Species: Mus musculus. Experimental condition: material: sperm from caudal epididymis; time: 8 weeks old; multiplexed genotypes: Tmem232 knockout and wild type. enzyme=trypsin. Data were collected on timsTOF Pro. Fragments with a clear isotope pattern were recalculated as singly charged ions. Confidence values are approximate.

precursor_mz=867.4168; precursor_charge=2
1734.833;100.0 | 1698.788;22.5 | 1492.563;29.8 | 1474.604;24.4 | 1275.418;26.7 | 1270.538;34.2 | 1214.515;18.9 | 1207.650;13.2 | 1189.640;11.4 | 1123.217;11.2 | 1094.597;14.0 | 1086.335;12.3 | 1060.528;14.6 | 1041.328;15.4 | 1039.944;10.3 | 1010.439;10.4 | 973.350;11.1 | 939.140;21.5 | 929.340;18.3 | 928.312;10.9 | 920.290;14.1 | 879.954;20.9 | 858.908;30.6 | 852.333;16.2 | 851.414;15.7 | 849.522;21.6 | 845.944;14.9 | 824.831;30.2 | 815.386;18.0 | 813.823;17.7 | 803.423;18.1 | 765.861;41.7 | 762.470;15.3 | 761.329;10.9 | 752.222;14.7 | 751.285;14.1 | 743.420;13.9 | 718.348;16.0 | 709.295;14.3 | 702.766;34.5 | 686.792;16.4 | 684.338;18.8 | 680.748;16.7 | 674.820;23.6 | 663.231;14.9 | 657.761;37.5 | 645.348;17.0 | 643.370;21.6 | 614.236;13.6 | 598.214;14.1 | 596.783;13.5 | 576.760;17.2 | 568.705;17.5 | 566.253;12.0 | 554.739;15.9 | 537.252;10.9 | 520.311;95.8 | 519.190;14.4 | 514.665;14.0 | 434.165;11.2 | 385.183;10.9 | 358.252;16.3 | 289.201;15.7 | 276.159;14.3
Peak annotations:
| m/z | ion |
|---|---|
| 520.311 | y4 |
| 858.908 | prec-NH3^2 |
| 1474.604 | b12 |
| 674.820 | y11-H2O^2 |
| 1214.515 | b10 |
| 973.350 | b8 |
Candidate peptides:
1. GFYC[Carbamidomethyl]NDESIKYPLK | 60%